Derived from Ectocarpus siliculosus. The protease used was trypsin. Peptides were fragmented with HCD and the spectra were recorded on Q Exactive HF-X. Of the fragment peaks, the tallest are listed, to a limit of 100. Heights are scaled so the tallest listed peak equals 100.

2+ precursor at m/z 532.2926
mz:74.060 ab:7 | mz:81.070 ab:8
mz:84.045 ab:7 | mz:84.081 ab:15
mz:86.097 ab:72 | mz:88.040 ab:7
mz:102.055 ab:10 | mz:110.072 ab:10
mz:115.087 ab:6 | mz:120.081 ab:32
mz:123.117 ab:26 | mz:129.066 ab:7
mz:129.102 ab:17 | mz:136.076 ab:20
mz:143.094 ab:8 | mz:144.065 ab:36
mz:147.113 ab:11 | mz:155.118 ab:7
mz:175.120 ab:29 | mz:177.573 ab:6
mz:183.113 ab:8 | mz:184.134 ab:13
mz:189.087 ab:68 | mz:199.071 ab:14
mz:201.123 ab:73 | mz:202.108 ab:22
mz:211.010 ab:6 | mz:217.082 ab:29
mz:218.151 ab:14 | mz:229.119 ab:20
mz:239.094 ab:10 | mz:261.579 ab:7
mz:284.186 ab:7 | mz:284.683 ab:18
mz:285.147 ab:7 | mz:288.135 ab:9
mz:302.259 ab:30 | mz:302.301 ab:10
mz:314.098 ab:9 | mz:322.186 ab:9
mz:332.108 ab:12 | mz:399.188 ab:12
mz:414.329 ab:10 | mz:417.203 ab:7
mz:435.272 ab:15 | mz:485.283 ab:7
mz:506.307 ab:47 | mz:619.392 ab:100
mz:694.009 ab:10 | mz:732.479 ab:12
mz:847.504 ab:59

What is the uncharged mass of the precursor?
1062.571 Da, obtained as 2 × (m/z − 1.00728).

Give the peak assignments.
y1 +R: 175.120
y2 +F: 322.186
y3 +L: 435.272
y4 +A: 506.307
y5 +L: 619.392
y6 +I: 732.479
y7 +D: 847.504
b2 +DT: 217.082
b3 +D: 332.108
b2-H2O: 199.071
b3-H2O: 314.098
a1: 88.040
a2: 189.087
DI-CO internal: 201.123
DI internal: 229.119
imm. T: 74.060
imm. L/I: 86.097
imm. F: 120.081

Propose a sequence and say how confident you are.
DTDILALFR
Match confidence: 99%

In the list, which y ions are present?
y1, y2, y3, y4, y5, y6 and y7.

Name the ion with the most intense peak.
At m/z 619.392 the ion is y5, which denotes the last 5 residues (LALFR), charge 1+.

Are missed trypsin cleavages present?
No, none.